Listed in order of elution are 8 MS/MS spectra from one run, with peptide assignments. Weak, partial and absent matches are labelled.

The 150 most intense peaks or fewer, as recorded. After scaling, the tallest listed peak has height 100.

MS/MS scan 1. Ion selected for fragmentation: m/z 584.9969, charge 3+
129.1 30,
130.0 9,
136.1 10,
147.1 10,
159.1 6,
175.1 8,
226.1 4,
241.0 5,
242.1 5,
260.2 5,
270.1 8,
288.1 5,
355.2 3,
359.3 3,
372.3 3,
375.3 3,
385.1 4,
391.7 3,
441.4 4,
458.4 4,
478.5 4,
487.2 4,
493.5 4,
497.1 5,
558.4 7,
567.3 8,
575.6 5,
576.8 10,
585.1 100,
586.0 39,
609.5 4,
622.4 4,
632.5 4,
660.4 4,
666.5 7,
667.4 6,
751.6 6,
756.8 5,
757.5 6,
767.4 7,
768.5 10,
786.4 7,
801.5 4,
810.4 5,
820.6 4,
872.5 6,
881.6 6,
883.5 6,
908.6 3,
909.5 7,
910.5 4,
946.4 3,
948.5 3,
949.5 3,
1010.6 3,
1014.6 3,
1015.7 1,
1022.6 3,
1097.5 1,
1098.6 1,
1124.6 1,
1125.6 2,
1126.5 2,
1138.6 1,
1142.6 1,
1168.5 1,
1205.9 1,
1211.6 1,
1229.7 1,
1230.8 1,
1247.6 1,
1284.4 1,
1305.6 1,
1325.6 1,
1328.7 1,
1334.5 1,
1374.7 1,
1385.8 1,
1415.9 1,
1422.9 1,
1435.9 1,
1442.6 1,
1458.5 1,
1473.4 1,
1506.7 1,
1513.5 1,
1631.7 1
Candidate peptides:
1. EPQVKWLEQQVAK[Methyl]R 55%
Interpreted peaks:
* 175.1 = y1
* 487.2 = y4
* 372.3 = y6²⁺
* 872.5 = y7
* 493.5 = y8²⁺
* 355.2 = b3
* 768.5 = b6
* 385.1 = b6²⁺
* 881.6 = b7
* 441.4 = b7²⁺
* 1010.6 = b8
* 1138.6 = b9
* 497.1 = b8-H2O²⁺
* 159.1 = immonium W

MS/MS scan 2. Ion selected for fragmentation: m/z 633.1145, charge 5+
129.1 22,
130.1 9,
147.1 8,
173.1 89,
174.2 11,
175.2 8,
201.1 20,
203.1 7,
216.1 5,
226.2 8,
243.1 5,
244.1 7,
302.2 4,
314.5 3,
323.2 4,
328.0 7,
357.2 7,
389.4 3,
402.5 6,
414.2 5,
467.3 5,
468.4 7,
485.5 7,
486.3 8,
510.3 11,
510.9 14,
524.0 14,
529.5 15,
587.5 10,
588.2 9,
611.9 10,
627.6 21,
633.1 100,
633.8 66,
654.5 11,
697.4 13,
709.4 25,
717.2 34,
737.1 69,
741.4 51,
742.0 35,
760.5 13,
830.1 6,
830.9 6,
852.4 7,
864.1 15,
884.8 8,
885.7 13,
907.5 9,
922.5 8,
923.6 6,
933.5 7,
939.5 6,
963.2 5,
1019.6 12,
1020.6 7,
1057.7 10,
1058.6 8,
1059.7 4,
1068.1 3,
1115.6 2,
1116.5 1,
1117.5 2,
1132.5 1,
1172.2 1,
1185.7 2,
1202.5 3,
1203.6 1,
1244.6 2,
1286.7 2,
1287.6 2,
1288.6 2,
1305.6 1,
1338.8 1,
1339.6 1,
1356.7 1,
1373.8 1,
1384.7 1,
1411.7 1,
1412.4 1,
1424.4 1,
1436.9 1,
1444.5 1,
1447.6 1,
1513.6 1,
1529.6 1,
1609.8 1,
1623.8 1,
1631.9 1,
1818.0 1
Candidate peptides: not identified

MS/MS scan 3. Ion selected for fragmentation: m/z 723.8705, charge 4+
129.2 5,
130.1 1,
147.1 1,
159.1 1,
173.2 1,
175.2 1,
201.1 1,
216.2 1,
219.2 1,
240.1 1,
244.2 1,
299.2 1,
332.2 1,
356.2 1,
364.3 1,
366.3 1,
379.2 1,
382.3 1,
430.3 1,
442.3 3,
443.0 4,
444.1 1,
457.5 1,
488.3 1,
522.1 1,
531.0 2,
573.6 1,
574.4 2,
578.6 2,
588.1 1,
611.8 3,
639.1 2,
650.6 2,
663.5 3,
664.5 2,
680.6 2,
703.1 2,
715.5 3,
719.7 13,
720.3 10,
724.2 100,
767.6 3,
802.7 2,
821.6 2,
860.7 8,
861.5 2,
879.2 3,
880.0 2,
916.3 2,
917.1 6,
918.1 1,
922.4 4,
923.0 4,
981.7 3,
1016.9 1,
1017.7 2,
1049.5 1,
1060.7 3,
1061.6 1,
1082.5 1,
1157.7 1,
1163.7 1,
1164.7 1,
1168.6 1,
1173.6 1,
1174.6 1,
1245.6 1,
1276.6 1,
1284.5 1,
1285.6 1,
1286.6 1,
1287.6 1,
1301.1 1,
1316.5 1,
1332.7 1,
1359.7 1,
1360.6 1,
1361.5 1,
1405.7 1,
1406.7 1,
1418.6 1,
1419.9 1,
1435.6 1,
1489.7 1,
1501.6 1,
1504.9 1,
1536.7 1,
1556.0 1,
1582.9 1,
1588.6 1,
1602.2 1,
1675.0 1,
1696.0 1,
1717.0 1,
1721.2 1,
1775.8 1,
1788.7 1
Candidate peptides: unassigned

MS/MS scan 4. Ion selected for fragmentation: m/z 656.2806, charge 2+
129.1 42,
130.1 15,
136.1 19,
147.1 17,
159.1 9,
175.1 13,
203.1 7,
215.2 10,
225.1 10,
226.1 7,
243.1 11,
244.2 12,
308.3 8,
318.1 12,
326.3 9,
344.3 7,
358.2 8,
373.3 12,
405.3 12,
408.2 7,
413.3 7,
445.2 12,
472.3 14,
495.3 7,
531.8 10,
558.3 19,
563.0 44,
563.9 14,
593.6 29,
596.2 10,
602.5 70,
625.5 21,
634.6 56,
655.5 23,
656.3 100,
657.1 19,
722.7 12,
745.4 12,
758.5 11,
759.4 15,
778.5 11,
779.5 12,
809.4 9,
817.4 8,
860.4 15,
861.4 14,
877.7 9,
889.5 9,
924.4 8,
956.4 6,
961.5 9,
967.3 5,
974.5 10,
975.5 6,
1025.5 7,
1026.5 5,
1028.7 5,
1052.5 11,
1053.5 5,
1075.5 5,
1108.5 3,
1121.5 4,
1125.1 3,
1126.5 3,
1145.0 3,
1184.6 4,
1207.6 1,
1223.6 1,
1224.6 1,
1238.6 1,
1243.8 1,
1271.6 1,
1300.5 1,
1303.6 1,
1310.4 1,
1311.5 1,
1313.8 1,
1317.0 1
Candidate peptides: not identified

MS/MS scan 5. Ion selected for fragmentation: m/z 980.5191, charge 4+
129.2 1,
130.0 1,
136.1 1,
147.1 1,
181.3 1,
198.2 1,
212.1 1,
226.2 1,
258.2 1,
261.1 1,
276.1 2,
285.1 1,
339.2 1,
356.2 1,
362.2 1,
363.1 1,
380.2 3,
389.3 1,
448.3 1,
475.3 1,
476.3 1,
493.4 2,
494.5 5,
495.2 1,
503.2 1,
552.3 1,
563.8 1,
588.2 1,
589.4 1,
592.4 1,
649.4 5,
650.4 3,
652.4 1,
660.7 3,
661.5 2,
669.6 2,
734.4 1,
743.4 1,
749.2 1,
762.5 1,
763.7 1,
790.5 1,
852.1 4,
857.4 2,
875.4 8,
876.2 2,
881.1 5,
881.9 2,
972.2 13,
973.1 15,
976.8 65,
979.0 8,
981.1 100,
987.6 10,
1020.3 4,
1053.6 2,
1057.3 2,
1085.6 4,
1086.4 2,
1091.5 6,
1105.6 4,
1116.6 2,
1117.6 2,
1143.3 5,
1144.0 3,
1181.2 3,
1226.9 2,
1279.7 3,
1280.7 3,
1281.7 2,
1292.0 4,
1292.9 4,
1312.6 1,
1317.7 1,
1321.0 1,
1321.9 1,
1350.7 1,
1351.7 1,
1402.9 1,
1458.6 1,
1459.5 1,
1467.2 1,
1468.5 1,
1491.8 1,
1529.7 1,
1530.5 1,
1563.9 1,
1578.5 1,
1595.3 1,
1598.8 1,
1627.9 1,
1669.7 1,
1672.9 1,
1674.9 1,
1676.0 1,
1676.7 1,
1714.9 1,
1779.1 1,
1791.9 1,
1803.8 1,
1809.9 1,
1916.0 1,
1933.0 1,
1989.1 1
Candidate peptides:
1. QNHILKQPALGHPGQRPDKEPNLAYEPQLPYIEK 90%
PTMs: none
Protein match: Tight junction protein 1 (Tjp1, P39447)
Organism: Mus musculus
Interpreted peaks:
* 276.1 = y2
* 649.4 = y5
* 762.5 = y6
* 987.6 = y8
* 494.5 = y8²⁺
* 1116.6 = y9
* 1279.7 = y10
* 1292.0 = y22²⁺
* 1143.3 = y30³⁺
* 380.2 = b3
* 493.4 = b4
* 669.6 = b12²⁺
* 226.2 = b2-NH3
* 476.3 = b4-NH3
* 972.2 = b26-H2O³⁺
* 650.4 = y5 isotope
* 763.7 = y6 isotope
* 1117.6 = y9 isotope
* 1280.7 = y10 isotope

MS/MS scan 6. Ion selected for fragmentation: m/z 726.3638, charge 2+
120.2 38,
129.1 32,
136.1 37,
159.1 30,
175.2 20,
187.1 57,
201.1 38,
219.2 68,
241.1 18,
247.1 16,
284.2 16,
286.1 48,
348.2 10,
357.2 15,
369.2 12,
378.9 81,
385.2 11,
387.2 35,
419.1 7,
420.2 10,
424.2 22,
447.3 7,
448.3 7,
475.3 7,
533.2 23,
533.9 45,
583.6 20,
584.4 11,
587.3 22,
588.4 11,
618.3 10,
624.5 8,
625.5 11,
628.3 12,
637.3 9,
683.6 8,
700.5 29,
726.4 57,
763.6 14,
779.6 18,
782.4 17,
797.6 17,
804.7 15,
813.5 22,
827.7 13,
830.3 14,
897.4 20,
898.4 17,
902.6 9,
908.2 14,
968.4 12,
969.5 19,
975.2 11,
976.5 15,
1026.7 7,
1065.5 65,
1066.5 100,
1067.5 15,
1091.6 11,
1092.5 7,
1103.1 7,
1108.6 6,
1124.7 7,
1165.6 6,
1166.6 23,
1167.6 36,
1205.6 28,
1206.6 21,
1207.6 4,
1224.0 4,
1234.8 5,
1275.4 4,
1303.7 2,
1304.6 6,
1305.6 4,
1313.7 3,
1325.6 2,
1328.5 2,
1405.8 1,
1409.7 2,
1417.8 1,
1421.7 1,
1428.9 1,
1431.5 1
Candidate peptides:
1. FVNDYILYYGGK 99%
PTMs: none
Protein match: Protein FRA10AC1 homolog (Fra10ac1, Q8BP78)
Organism: Mus musculus
Interpreted peaks:
* 424.2 = y4
* 587.3 = y5
* 700.5 = y6
* 813.5 = y7
* 976.5 = y8
* 1091.6 = y9
* 1205.6 = y10
* 1304.6 = y11
* 247.1 = b2
* 129.1 = y1-H2O
* 187.1 = y2-NH3
* 219.2 = a2
* 136.1 = immonium Y
* 588.4 = y5 isotope
* 1092.5 = y9 isotope
* 1206.6 = y10 isotope

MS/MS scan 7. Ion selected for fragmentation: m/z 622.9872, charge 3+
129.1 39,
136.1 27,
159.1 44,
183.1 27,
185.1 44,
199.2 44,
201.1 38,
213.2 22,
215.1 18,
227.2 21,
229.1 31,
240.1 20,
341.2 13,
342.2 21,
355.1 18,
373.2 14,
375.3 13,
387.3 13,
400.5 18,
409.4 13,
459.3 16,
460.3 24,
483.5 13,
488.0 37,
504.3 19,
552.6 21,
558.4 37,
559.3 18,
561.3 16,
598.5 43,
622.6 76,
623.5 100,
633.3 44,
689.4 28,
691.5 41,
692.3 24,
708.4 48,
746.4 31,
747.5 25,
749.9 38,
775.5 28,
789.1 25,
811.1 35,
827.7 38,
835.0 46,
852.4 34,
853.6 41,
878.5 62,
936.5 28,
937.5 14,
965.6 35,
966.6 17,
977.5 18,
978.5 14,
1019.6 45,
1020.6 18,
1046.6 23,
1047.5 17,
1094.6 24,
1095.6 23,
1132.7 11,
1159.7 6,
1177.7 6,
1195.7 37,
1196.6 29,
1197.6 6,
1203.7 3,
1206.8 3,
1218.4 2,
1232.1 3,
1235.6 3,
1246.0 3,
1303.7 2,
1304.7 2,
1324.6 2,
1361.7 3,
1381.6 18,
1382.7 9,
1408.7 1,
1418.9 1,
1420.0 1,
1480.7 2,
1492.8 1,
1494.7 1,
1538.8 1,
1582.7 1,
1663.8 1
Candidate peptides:
1. LDGTVWTEIDDTKVFK 95%
PTMs: none
Protein match: Disheveled-associated activator of morphogenesis 1 (Daam1, Q8BPM0)
Organism: Mus musculus
Interpreted peaks:
* 852.4 = y7
* 965.6 = y8
* 483.5 = y8²⁺
* 1094.6 = y9
* 1195.7 = y10
* 598.5 = y10²⁺
* 1381.6 = y11
* 691.5 = y11²⁺
* 1480.7 = y12
* 229.1 = b2
* 387.3 = b4
* 129.1 = y1-H2O
* 375.3 = y3-H2O
* 504.3 = y4-NH3
* 1177.7 = y10-H2O
* 201.1 = a2
* 159.1 = immonium W
* 966.6 = y8 isotope
* 1196.6 = y10 isotope
* 1382.7 = y11 isotope

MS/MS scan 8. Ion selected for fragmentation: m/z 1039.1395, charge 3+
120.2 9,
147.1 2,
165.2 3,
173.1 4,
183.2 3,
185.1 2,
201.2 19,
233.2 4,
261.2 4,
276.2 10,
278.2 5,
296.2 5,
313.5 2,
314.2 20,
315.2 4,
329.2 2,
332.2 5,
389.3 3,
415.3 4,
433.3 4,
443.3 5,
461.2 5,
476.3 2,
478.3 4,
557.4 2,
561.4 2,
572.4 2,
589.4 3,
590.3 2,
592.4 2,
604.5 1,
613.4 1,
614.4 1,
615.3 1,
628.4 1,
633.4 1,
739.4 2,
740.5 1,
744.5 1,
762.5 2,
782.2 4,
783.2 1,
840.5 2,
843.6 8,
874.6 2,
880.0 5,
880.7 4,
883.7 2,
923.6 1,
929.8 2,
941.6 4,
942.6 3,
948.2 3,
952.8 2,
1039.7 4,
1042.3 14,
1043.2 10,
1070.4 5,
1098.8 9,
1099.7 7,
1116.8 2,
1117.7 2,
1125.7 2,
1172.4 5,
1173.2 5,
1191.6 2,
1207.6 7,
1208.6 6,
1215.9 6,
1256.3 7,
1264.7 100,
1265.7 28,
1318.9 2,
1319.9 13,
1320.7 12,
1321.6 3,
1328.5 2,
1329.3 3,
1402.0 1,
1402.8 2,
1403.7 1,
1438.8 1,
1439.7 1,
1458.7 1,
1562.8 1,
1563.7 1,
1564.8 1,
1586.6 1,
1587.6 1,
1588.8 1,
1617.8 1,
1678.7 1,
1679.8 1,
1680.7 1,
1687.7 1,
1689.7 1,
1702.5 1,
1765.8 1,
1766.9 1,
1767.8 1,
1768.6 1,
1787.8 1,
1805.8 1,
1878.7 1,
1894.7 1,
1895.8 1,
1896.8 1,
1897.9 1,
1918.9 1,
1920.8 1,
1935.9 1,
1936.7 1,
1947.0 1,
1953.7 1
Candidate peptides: none found

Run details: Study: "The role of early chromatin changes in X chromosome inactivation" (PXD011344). Sample origin: Mus musculus. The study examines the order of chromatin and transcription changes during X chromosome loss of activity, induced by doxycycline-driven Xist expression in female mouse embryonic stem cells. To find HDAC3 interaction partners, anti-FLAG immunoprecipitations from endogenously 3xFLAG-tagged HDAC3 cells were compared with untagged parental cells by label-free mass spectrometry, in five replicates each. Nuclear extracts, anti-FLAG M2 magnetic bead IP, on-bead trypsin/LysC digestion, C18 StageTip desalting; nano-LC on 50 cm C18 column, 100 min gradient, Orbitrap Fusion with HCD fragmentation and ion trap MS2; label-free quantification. Recorded for this sample: strain: TX1072 female embryonic stem cell line or derived clone; material: embryonic stem cell nuclear extract; extract: anti-FLAG immunoprecipitation, on-bead digest. Proteolytic enzyme: trypsin. Tandem mass spectra were obtained on Orbitrap Fusion by means of HCD fragmentation. Fragment tolerance: 0.5 m/z.